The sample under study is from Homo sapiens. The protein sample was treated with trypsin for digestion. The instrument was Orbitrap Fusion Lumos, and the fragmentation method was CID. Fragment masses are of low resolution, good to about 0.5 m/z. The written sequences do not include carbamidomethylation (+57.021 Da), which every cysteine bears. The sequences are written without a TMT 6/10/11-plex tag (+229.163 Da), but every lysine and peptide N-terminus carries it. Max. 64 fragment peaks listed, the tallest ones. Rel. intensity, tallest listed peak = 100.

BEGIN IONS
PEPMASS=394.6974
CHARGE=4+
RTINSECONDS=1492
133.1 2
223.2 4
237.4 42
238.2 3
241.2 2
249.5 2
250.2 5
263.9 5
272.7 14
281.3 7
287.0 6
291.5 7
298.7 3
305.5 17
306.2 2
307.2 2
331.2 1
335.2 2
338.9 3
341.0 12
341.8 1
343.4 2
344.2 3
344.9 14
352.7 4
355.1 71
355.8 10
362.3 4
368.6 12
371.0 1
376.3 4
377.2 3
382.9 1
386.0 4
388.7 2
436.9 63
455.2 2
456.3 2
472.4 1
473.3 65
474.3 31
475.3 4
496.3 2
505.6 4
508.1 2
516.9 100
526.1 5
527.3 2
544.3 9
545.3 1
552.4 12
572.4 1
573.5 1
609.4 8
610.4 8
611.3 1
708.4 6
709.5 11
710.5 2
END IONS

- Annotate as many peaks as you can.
  709.5 y5, 355.1 y5++, 436.9 y6++, 516.9 y7++, 552.4 y8++, 368.6 y8+++, 473.3 b2, 544.3 b3, 272.7 b3++, 455.2 b2-H2O, 237.4 y5+++ or b2++, 344.9 y7+++ or b1, 545.3 b3 isotope, 710.5 y5 isotope

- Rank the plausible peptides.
  DQACYIFHHR
Confidence: 0.99

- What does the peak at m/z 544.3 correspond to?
  The ion b3 accounts for m/z 544.3: the first 3 residues (DQA), charge 1+.

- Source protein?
  Large ribosomal subunit protein mL37 (MRPL37, Q9BZE1), residues 101 to 110.

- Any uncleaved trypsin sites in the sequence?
  The peptide contains none.